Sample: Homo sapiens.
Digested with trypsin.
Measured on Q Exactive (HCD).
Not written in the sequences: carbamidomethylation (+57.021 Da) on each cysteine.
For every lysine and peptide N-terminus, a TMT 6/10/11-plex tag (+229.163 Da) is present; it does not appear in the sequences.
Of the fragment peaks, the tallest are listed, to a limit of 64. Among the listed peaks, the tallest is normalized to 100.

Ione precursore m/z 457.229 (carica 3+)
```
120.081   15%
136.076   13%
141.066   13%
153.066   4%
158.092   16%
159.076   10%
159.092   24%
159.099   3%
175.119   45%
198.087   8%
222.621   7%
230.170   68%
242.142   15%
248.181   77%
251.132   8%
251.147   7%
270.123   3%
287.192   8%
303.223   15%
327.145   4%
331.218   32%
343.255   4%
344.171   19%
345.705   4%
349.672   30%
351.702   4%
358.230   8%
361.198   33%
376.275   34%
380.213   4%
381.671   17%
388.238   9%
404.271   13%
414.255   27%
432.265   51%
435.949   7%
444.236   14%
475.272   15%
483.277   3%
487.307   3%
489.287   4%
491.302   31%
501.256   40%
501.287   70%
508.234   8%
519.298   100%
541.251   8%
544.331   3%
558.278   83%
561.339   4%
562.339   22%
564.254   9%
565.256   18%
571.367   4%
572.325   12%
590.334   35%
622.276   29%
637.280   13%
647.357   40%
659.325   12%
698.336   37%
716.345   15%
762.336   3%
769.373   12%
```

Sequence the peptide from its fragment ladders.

The precursor appears at m/z 457.229 with charge 3+; its neutral mass is 1368.665 Da.

y series (read from the C-terminus; start 19.018, water plus a proton):
y1 175.119: +156.101 = R
y2 361.198: +186.079 = W
y3 508.234: +147.036 = M(+15.99)
y4 565.256: +57.022 = G
y5 622.276: +57.020 = G
MH+ - last y ion: 747.40 = a gap, left open

b-ion ladder, read starting at the N-terminus, from a single proton (1.007):
b1 331.218: +330.211 = T with the terminal +229.16
b2 432.265: +101.047 = T
b3 519.298: +87.033 = S
b4 590.334: +71.036 = A
b5 647.357: +57.023 = G

Joining the ladders at b 647.357 and y 622.276: 101.05 = T

This spectrum was matched to TTSAGTGGM[Oxidation]WR, which has a computed mass of 1368.666 Da.

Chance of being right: 99%
Matched peaks: 175.119 -> y1 | 361.198 -> y2 | 508.234 -> y3 | 565.256 -> y4 | 622.276 -> y5 | 331.218 -> b1 | 432.265 -> b2 | 519.298 -> b3 | 590.334 -> b4 | 647.357 -> b5 | 158.092 -> y1-NH3 | 344.171 -> y2-NH3 | 444.236 -> y3-CH4SO | 501.256 -> y4-CH4SO | 558.278 -> y5-CH4SO | 659.325 -> y6-CH4SO | 716.345 -> y7-CH4SO | 762.336 -> y7-H2O | 381.671 -> y7-H2O^2+ | 414.255 -> b2-H2O | 501.287 -> b3-H2O | 572.325 -> b4-H2O | 303.223 -> a1 | 404.271 -> a2 | 491.302 -> a3 | 562.339 -> a4 | 141.066 -> int SA-H2O | 159.076 -> int SA | 159.092 -> immonium W | 230.170 -> intact tag